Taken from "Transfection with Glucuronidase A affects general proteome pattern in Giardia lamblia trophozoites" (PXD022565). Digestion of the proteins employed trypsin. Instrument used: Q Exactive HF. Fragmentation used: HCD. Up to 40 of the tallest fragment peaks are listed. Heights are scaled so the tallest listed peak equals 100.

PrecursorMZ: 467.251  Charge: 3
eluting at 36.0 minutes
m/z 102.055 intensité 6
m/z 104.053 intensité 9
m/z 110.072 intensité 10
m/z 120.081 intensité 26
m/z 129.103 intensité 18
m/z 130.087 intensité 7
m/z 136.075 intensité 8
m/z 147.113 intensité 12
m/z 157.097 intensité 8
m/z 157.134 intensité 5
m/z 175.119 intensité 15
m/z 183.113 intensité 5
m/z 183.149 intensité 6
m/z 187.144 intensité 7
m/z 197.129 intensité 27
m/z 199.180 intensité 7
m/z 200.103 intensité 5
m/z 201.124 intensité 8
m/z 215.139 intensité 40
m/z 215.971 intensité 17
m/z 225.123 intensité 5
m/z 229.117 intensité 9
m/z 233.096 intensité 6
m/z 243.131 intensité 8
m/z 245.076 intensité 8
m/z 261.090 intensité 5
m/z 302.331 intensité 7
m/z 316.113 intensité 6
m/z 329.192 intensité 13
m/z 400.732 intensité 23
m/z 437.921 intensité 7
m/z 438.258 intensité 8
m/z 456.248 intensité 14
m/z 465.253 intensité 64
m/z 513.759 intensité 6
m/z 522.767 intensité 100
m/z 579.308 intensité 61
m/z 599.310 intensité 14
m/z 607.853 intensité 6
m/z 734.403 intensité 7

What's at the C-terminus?
Arginine [R].

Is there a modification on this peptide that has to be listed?
None.

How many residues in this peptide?
The peptide is 12 residues long.

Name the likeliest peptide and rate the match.
ELLDEALMRPGR 99%

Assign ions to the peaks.
102.06 (a1); 104.05 (imm(M)); 175.12 (y1); 201.12 (LD-CO internal); 215.14 (a2); 225.12 (b2-H2O); 229.12 (LD internal); 243.13 (b2); 245.08 (DE internal); 316.11 (DEA internal); 329.19 (y3); 400.73 (y7(2+)); 456.25 (y8-H2O(2+)); 465.25 (y8(2+)); 513.76 (y9-H2O(2+)); 522.77 (y9(2+)); 579.31 (y10(2+)); 599.31 (y5-NH3)

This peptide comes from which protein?
Vesicle-fusing ATPase (QR46_3693, A0A132NRH6), residues 399 to 410.

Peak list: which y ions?
y1, y3, y7, y8, y9 and y10.